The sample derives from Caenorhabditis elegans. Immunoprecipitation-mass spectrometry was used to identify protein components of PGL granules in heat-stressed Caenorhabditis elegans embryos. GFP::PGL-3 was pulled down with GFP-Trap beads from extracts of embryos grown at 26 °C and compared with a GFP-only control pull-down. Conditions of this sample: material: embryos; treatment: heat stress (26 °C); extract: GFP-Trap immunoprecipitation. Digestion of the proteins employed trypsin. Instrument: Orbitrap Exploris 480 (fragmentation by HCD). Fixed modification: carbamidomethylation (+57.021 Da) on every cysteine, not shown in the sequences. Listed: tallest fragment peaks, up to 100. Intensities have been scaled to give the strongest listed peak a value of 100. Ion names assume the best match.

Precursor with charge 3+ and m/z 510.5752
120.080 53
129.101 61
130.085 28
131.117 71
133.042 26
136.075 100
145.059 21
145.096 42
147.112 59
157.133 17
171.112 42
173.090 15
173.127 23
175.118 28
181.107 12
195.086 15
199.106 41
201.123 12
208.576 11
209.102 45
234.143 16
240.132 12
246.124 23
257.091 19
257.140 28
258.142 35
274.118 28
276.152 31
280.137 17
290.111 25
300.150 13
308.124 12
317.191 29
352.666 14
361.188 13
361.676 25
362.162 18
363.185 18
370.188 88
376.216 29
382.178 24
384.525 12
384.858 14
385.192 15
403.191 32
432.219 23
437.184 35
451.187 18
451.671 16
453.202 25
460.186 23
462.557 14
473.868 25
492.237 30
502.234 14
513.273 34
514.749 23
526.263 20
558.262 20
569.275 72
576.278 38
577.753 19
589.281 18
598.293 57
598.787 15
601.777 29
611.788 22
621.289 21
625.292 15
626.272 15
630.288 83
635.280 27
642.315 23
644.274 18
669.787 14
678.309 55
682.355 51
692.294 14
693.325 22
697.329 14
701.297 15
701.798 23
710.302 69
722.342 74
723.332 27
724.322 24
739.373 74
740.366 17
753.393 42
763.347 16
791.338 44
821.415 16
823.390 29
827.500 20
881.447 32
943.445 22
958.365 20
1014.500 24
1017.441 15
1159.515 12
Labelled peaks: 147.11: y1, 234.14: y2, 376.22: y4, 513.27: y5, 257.14: y5^2, 642.32: y6, 739.37: y7, 370.19: y7^2, 943.45: y9, 1014.50: y10, 576.28: y11^2, 611.79: y12^2, 693.33: y13^2, 462.56: y13^3, 145.06: b2, 308.12: b3, 644.27: b7, 791.34: b8, 1017.44: b10, 577.75: b11^2, 692.29: b14^2, 129.10: y1-18, 130.09: y1-17, 625.29: y6-17, 722.34: y7-17, 361.19: y7-18^2, 361.68: y7-17^2, 290.11: b3-18, 626.27: b7-18, 763.35: a8, 280.14: internal-AHA, 120.08: imm(F), 136.08: imm(Y)
Potential peptides:
  GSYAHAGFPEHAASK [very high]
Modified residues: none
Formula: C68H96N20O21
Monoisotopic mass: 1528.7059 Da
Explained intensity: 37%
Protein's organism: Caenorhabditis elegans
Order not shown by the fragments: G1-S2